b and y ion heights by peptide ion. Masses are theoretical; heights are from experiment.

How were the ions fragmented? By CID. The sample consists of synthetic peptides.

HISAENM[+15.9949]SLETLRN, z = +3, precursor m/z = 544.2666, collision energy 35
205.1133|0.03 <b4++>
251.1503|0.02 <b2>
289.1619|0.09 <y2>
316.6718|0.01 <y5++>
326.6561|0.03 <b6++>
338.1823|0.02 <b3>
373.2138|0.04 <y6++>
400.1738|0.20 <b7++>
402.2459|0.08 <y3>
409.2194|0.02 <b4>
416.7298|0.02 <y7++>
443.6898|0.14 <b8++>
490.2475|0.08 <y8++>
500.2318|0.49 <b9++>
503.2936|0.18 <y4>
538.2620|0.13 <b5>
564.7531|0.17 <b10++>
611.7902|0.02 <y10++>
615.2770|0.15 <b11++>
632.3362|0.36 <y5>
652.3049|0.06 <b6>
671.8190|0.08 <b12++>
690.8248|0.02 <y12++>
745.4203|0.06 <y6>
747.3669|0.02 <y13++>
749.8696|1.00 <b13++>
799.3403|0.02 <b7>
832.4523|0.06 <y7>
886.3723|0.08 <b8>
999.4564|0.02 <b9>

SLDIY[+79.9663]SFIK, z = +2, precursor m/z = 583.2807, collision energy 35
201.1234|0.18 <b2>
260.1969|0.01 <y2>
316.1503|0.23 <b3>
429.2344|0.10 <b4>
483.2226|0.21 <y7++>
494.2973|0.06 <y4>
539.7646|0.03 <y8++>
672.2640|0.03 <b5>
737.3270|0.47 <y5>
850.4110|0.23 <y6>
906.3645|0.01 <b7>
965.4380|1.00 <y7>
1019.4485|0.04 <b8>

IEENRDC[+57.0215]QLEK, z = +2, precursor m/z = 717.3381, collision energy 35
243.1339|0.11 <b2>
276.1554|0.14 <y2>
372.1765|0.05 <b3>
389.2395|0.15 <y3>
459.1927|0.04 <b7++>
486.2195|0.01 <b4>
517.2980|0.07 <y4>
523.2220|0.26 <b8++>
531.7535|0.72 <y8++>
579.7640|0.08 <b9++>
596.2748|0.78 <y9++>
642.3206|0.12 <b5>
644.2853|0.13 <b10++>
660.7961|0.31 <y10++>
677.3287|0.82 <y5>
757.3475|1.00 <b6>
792.3557|0.12 <y6>
917.3782|0.16 <b7>
948.4567|0.05 <y7>
1045.4368|0.69 <b8>
1062.4996|0.11 <y8>
1158.5208|0.72 <b9>
1191.5422|0.10 <y9>
1287.5634|0.98 <b10>
1320.5848|0.01 <y10>

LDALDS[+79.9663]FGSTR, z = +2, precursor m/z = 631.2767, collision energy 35
229.1183|0.37 <b2>
276.1666|0.10 <y2>
284.1479|0.04 <y5++>
300.1554|0.90 <b3>
363.1987|0.22 <y3>
367.6471|0.23 <y6++>
413.2395|0.37 <b4>
420.2201|0.71 <y4>
425.1606|0.09 <y7++>
481.7026|0.60 <y8++>
517.2211|1.00 <y9++>
528.2664|0.51 <b5>
567.2885|0.53 <y5>
574.7346|0.41 <y10++>
695.2648|0.04 <b6>
734.2869|0.47 <y6>
842.3332|0.04 <b7>
849.3138|0.97 <y7>
899.3546|0.05 <b8>
962.3979|0.30 <y8>
986.3867|0.01 <b9>
1033.4351|0.35 <y9>
1087.4343|0.02 <b10>
1148.4619|0.09 <y10>

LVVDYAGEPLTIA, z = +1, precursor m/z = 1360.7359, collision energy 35
514.3235|0.14 <y5>
590.3184|0.02 <b5>
643.3661|0.02 <y6>
661.3555|0.03 <b6>
700.3876|0.04 <y7>
718.3770|0.03 <b7>
771.4247|0.03 <y8>
847.4196|0.68 <b8>
934.4880|0.04 <y9>
944.4724|0.05 <b9>
1049.5150|0.04 <y10>
1057.5564|0.28 <b10>
1148.5834|0.02 <y11>
1158.6041|0.42 <b11>
1271.6882|1.00 <b12>

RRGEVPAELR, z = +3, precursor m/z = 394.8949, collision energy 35
157.1084|0.02 <b2++>
175.1190|0.09 <y1>
185.6191|0.03 <b3++>
250.1404|0.31 <b4++>
288.2030|0.75 <y2>
293.1714|0.14 <y5++>
299.6746|0.09 <b5++>
313.2095|0.01 <b2>
348.2010|0.03 <b6++>
370.2310|0.03 <b3>
383.7196|0.21 <b7++>
417.2456|0.03 <y3>
448.2408|1.00 <b8++>
488.2827|0.07 <y4>
499.2736|0.01 <b4>
504.7829|0.09 <b9++>
513.7881|0.07 <y9++>
585.3355|0.16 <y5>
598.3420|0.02 <b5>
684.4039|0.04 <y6>

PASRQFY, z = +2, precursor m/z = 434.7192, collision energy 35
169.0972|0.20 <b2>
182.0812|0.21 <y1>
206.6188|0.01 <b4++>
256.1292|0.03 <b3>
270.6481|0.09 <b5++>
329.1496|0.14 <y2>
344.1823|0.72 <b6++>
412.2303|0.20 <b4>
540.2889|0.21 <b5>
613.3093|0.05 <y4>
687.3573|0.39 <b6>
700.3413|1.00 <y5>
771.3784|0.53 <y6>

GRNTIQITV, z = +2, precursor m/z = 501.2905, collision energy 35
215.1139|0.04 <b4++>
219.1339|0.24 <y2>
332.2180|0.08 <y3>
392.2272|0.09 <b7++>
429.2205|0.19 <b4>
442.7511|1.00 <b8++>
460.2766|0.14 <y4>
542.3045|0.18 <b5>
670.3631|0.18 <b6>
783.4471|0.46 <b7>
884.4948|0.05 <b8>

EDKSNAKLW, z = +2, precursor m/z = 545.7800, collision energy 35
205.0972|0.87 <y1>
230.6055|0.04 <b4++>
245.0768|0.03 <b2>
259.1603|0.03 <y4++>
287.6270|0.01 <b5++>
316.1818|0.10 <y5++>
318.1812|0.67 <y2>
323.1456|0.03 <b6++>
373.1718|0.05 <b3>
387.1931|0.03 <b7++>
423.7452|1.00 <y7++>
443.7351|0.58 <b8++>
446.2762|0.23 <y3>
460.2038|0.13 <b4>
481.2587|0.79 <y8++>
517.3133|0.29 <y4>
574.2467|0.04 <b5>
631.3562|0.13 <y5>
645.2839|0.12 <b6>
718.3882|0.37 <y6>
773.3788|0.46 <b7>
846.4832|0.05 <y7>
886.4629|0.88 <b8>
961.5101|0.03 <y8>

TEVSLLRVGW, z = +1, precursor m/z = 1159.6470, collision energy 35
517.2881|0.03 <y4>
530.2820|0.04 <b5>
630.3722|0.04 <y5>
643.3661|0.04 <b6>
743.4563|0.11 <y6>
799.4672|0.26 <b7>
830.4883|0.03 <y7>
898.5356|0.06 <b8>
929.5567|1.00 <y8>
955.5571|0.18 <b9>
1058.5994|0.03 <y9>

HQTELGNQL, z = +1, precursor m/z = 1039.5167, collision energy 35
367.1725|0.05 <b3>
374.2034|0.02 <y3>
431.2249|0.02 <y4>
496.2150|0.20 <b4>
544.3090|0.17 <y5>
609.2991|0.47 <b5>
666.3206|0.17 <b6>
673.3515|0.05 <y6>
774.3992|0.32 <y7>
780.3635|0.47 <b7>
902.4578|0.18 <y8>
908.4221|1.00 <b8>